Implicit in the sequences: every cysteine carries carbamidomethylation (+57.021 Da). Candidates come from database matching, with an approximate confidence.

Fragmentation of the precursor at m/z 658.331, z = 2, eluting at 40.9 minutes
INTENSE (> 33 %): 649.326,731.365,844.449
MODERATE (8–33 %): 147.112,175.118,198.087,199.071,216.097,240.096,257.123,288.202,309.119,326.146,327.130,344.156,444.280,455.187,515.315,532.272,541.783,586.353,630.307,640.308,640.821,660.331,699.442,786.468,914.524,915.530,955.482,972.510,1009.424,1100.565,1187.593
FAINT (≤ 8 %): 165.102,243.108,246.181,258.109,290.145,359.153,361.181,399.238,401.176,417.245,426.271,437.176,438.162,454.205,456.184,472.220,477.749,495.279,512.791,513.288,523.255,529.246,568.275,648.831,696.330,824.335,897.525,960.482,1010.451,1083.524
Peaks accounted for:
y1 +R 175.118
y2 +L 288.202
y3 +E 417.245
y4 +D 532.272
y5 +Q 660.331
y6 +A 731.365
y7 +I 844.449
y8 +Q 972.510
y9 +Q 1100.565
y10 +S 1187.593
b2 +QS 216.097
b3 +Q 344.156
y3-H2O 399.238
y8-NH3 955.482
y8-H2O^2 477.749
y9-H2O^2 541.783
b2-H2O 198.087
b2-NH3 199.071
b3-H2O 326.146
b3-NH3 327.130
b4-H2O 454.205
b4-NH3 455.187
b5-NH3 568.275
b9-H2O 1010.451
parent-H2O^2 649.326
internal QQ 257.123
Shortlist:
1) QSQQIAQDELR, 0.99
Cleavages seen: 10 of 10; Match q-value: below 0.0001; Measured neutral mass: 1314.647 Da; Order not fixed by the main ion series: none
Probably co-isolated: TGNQQSIAAPTVK, 2+, precursor 657.85. Ions: y1 147.112, y2 246.181, b4 401.176, y4 444.280, y5 515.315, y6 586.353, y7 699.442, y8 786.468, y9 914.524

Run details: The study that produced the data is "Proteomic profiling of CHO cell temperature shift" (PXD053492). Biological source: Cricetulus griseus. The protease here was trypsin. These are HCD spectra acquired on Orbitrap Eclipse.